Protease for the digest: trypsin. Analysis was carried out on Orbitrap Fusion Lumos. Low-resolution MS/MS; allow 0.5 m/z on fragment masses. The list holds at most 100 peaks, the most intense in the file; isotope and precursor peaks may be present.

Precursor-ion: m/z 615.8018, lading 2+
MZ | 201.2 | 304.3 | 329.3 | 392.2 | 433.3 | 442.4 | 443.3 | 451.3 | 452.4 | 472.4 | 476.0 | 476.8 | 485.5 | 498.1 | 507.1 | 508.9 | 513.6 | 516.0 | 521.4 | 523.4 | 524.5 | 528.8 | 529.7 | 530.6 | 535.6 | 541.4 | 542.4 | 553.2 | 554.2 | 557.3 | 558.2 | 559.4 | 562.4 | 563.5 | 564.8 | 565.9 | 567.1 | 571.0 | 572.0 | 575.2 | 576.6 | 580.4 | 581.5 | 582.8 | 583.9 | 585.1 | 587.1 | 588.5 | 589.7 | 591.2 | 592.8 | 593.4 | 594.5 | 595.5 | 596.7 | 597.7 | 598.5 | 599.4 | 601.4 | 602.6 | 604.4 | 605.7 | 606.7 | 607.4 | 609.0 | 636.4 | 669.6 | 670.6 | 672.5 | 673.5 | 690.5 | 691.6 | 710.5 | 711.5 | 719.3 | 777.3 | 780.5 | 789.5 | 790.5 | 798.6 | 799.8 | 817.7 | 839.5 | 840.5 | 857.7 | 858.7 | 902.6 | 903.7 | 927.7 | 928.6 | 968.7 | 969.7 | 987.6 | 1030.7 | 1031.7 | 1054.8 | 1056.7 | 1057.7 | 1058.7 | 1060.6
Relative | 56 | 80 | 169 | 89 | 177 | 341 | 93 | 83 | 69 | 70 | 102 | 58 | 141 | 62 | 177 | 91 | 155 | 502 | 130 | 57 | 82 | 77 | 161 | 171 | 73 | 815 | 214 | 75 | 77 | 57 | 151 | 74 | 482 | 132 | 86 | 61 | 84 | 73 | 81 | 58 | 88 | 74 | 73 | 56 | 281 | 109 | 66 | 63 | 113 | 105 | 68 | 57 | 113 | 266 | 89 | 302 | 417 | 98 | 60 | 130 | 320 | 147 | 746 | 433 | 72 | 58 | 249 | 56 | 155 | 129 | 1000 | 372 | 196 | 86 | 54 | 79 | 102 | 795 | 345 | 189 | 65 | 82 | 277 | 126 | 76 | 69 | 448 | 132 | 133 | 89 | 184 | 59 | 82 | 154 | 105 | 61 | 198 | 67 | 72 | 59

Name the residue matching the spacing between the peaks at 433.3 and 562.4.
That is a gap of 129.1, so it matches glutamate (E) (residue mass 129.0).

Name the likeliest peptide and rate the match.
AEQLVQEEER
Est. probability: 0.99

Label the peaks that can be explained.
201.2 b2, 304.3 y2, 329.3 b3, 433.3 y3, 442.4 b4, 443.3 b4 isotope, 516.0 y8^2, 523.4 b5-H2O, 541.4 b5, 542.4 b5 isotope, 562.4 y4, 563.5 y4 isotope, 580.4 y9^2, 606.7 precursor-H2O^2, 669.6 b6, 670.6 b6 isotope, 690.5 y5, 691.6 y5 isotope, 780.5 b7-H2O, 789.5 y6, 790.5 y6 isotope, 798.6 b7, 799.8 b7 isotope, 902.6 y7, 903.7 y7 isotope, 927.7 b8, 928.6 b8 isotope, 1030.7 y8, 1031.7 y8 isotope, 1056.7 b9, 1057.7 b9 isotope

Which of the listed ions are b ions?
b2, b3, b4, b5, b6, b7, b8 and b9.

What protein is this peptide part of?
ATP-binding cassette transporter, subfamily C, member 13, SmABCC13 (SmABCC13, D8QQA3), residues 833 to 842 (shared; other genes: 4).

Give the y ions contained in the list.
y2, y3, y4, y5, y6, y7, y8 and y9.

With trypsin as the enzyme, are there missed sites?
None present.